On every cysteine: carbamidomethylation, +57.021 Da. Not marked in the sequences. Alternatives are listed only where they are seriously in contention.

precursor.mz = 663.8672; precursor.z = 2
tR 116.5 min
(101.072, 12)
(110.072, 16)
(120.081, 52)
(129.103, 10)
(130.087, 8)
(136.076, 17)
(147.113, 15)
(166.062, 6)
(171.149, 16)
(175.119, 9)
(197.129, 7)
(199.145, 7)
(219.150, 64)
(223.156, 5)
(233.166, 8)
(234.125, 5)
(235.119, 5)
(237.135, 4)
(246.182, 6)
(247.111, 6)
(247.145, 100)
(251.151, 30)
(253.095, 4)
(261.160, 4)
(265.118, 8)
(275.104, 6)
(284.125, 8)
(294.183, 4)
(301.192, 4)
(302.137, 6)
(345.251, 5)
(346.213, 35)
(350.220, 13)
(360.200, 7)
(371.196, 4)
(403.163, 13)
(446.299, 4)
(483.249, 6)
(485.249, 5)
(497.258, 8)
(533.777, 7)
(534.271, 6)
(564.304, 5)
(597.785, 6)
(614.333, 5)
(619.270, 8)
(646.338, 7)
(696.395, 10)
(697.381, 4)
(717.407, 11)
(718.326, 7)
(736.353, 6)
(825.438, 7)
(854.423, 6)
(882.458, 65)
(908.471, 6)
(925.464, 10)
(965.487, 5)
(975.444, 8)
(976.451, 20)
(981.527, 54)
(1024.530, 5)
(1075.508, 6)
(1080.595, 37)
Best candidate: VFVVGESYTVVK - very high
Modified residues: none | Calculated monoisotopic mass: 1325.7231 Da | Matched intensity: 61% | Protein: Inositol-tetrakisphosphate 1-kinase (ITPK1, Q5F480) | Residues: 200-211 | Neutral mass: 1325.720 Da
Fragment annotation: 120.081 is imm. F, 129.103 is y1-H2O+, 130.087 is y1-NH3+, 136.076 is imm. Y, 147.113 is y1+, 171.149 is int. VV-CO, 199.145 is int. VV, 219.150 is a2+, 246.182 is y2+, 247.145 is b2+, 265.118 is int. YT, 345.251 is y3+, 346.213 is b3+, 446.299 is y4+, 614.333 is y11++, 696.395 is y6+, 825.438 is y7+, 882.458 is y8+, 981.527 is y9+, 1080.595 is y10+

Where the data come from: For digestion, trypsin was used. Instrument: Q Exactive, HCD.